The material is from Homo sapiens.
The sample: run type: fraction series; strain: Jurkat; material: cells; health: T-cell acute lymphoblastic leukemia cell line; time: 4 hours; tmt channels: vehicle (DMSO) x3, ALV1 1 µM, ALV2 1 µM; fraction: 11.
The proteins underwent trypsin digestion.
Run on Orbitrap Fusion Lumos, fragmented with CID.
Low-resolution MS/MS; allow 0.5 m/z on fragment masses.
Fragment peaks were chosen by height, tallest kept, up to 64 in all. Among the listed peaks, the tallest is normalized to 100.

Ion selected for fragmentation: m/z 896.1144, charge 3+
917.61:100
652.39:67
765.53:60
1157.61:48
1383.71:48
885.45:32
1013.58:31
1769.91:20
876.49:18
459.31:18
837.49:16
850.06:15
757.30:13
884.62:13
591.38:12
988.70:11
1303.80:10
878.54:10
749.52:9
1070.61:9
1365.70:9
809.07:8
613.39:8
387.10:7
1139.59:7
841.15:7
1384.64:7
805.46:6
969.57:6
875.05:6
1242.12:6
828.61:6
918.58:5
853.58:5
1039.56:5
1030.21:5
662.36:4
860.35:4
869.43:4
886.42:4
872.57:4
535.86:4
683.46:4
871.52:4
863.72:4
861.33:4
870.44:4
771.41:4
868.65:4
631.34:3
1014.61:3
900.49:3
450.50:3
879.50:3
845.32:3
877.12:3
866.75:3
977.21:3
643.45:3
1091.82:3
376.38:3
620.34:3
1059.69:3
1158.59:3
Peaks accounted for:
376.38 y1
591.38 y3
662.36 y4
749.52 y5
917.61 y7
459.31 y7++
988.70 y8
1059.69 y9
1303.80 y11
652.39 y11++
765.53 y13++
809.07 y14++
837.49 y15++
771.41 b5
900.49 b6
1013.58 b7
1070.61 b8
1157.61 b9
1383.71 b11
850.06 b14++
1769.91 b15
885.45 b15++
969.57 b17++
643.45 y11-H2O++
828.61 y15-H2O++
1139.59 b9-H2O
1365.70 b11-H2O
683.46 b11-H2O++
805.46 b13-H2O++
841.15 b14-H2O++
876.49 b15-H2O++
1039.56 b19-H2O++
918.58 y7 M+1
1014.61 b7 M+1
1158.59 b9 M+1
1384.64 b11 M+1
Leading candidate: (tmt)-GPEEEEIGSPEPM(ox)AAPASASQK(tmt), probability 0.99
Molecular formula: C108[13C]8H186N26[15N]2O42S | Calculated mass: 2685.3209 Da | Mass error: +0.2 ppm | Share of listed intensity explained: 81% | Bonds covered: 13 of 21 | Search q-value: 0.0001 | Protein match: Kinesin-like protein KIF22 (KIF22, Q14807) | Protein positions: 404-425 | Neutral mass: 2685.321 Da | Residues whose order the peaks leave open: G1-E5, P10-E11, P12-M13, P16-A17, S20-Q21